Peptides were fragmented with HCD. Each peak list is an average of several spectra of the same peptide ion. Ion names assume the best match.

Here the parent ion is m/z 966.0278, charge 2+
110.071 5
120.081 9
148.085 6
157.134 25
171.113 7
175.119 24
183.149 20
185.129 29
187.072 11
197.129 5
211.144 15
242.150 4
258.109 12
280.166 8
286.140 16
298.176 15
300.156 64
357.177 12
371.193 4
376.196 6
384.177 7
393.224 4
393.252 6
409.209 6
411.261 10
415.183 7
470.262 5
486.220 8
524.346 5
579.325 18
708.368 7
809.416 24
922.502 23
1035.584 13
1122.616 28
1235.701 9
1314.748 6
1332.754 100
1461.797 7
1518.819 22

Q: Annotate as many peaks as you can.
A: y_1 +R 175.12, y_3 +FA 393.22, y_5 +SV 579.33, y_6 +E 708.37, y_8 +IT 922.50, y_9 +L 1035.58, y_11 +LS 1235.70, y_12 +P 1332.75, y_13 +E 1461.80, y_14 +G 1518.82, b_2 +AL 185.13, b_3 +D 300.16, b_5 +LG 470.26, y_3-17 376.20, y_12-18 1314.75, a_2 157.13, internal-LG 171.11, internal-PL-28 183.15, internal-GE 187.07, internal-PL 211.14, internal-PLS-18 280.17, internal-DLG 286.14, internal-PLS 298.18, internal-PLSL 411.26, internal-DLGE 415.18, internal-PLSLI 524.35, imm(F) 120.08

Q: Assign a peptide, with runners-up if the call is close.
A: ALDLGEPLSLITESVFAR (0.99)

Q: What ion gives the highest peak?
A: You are looking at y_12 at m/z 1332.754, which corresponds to the last 12 residues (PLSLITESVFAR), charge 1+.